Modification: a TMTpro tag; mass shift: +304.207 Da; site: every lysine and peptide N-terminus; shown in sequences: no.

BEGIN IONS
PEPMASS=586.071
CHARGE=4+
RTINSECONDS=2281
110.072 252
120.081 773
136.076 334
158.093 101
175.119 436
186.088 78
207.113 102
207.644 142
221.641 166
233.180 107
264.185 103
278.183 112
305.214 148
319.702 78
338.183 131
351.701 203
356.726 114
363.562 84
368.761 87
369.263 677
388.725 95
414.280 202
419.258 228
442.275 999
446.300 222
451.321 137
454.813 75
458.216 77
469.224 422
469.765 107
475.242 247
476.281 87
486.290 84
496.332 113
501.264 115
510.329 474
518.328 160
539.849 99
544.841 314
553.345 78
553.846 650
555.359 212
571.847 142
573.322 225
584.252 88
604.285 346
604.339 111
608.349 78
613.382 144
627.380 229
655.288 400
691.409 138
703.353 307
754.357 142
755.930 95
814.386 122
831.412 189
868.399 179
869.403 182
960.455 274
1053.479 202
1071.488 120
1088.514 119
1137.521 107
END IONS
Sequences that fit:
- KPGQSFQEQVEHYR	99%
PTMs: only the fixed ones
Share of listed intensity explained: 52%
Bond coverage: 13 of 13
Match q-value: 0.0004
Source protein: U2 snRNP-associated SURP motif-containing protein (U2surp, Q6NV83)
Residues: 866-879
Species: Mus musculus
Observed mass: 2340.255 Da
Order taken from the database: none
Peak assignments: 120.081: immonium F | 369.263: b1 2+ | 553.846: b5 2+ | 510.329: b4 2+ | 175.119: y1 | 604.285: y4 | 136.076: immonium Y | 544.841: b5-H2O 2+ | 703.353: y5 | 960.455: y7 | 110.072: immonium H | 475.242: y3 | 627.380: b6 2+ | 446.300: b3 2+ | 831.412: y6 | 305.214: tag ion | 754.357: y12 2+ | 691.409: b7 2+ | 338.183: y2 | 814.386: y6-NH3 | 1071.488: y8-NH3 | 1088.514: y8 | 158.093: y1-NH3 | 755.930: b8 2+ | 186.088: internal GQ | 458.216: y3-NH3
Further peaks fit a co-eluting peptide: HIM[Oxidation]GQNVADYMR, charge 3, m/z 585.63; its peaks: 469.224: y3 | 555.359: b2 | 584.252: y4 | 655.288: y5 | 868.399: y7 | 1053.479: y9

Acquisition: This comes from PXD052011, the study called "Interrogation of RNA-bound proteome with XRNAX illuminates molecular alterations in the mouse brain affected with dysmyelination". Derived from Mus musculus. Conditions of this sample: material: whole brain. The proteins underwent trypsin digestion. Acquisition details: instrument Q Exactive HF-X, fragmentation HCD.